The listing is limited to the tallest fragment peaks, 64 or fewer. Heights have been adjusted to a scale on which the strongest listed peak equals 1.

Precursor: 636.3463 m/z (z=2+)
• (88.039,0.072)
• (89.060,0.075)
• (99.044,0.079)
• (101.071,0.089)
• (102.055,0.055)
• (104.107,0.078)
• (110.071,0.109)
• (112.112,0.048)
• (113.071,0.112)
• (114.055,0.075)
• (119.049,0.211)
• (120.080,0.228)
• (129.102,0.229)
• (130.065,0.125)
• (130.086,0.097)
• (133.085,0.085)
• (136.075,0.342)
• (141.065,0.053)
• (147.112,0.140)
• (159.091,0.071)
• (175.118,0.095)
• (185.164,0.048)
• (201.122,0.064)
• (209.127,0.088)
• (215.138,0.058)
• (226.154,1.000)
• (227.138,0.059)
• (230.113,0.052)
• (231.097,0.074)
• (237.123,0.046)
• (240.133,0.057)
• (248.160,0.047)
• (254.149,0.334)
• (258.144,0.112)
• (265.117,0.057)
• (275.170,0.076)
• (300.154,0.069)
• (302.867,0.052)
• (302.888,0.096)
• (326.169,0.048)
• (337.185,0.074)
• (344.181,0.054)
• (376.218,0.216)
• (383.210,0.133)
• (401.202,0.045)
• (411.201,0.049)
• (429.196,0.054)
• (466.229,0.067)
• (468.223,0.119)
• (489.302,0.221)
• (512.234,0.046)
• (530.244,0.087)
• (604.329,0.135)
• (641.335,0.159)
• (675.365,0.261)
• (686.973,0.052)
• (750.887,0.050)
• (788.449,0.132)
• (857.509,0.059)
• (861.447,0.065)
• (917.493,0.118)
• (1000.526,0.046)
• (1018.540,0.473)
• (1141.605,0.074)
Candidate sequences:
* (+26)-NITEIADLTQK	moderate
Precursor neutral mass: 1270.678 Da
What each peak is:
immonium D 88.04
immonium Q 101.07
immonium E 102.06
a1 113.07
y1-H2O 129.10
y1-NH3 130.09
b1 141.07
y1 147.11
int(IT) 215.14
a2 226.15
int(TQ) 230.11
int(TE) 231.10
b2-NH3 237.12
b2 254.15
y2-NH3 258.14
y2 275.17
int(IAD) 300.15
int(ITE-H2O) 326.17
b3-H2O 337.19
int(ITE) 344.18
y3 376.22
int(ADLT) 401.20
int(EIAD) 429.20
b4-H2O 466.23
y4 489.30
y5 604.33
y6 675.37
y7 788.45
y8 917.49
y9-H2O 1000.53
y9 1018.54

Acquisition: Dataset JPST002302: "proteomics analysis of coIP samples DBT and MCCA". The sample was prepared from Mus musculus. Heart lysates in RIPA buffer immunoprecipitated with anti-DBT, anti-MCCA or IgG on protein G beads; tryptic peptides analysed label-free by nanoLC C18 on Q Exactive HF, positive ESI, data-dependent acquisition. Sample details: genotype: wild type; treatment: anti-MCCA antibody pull-down. Proteins were digested with trypsin. Peptide fragmentation: HCD.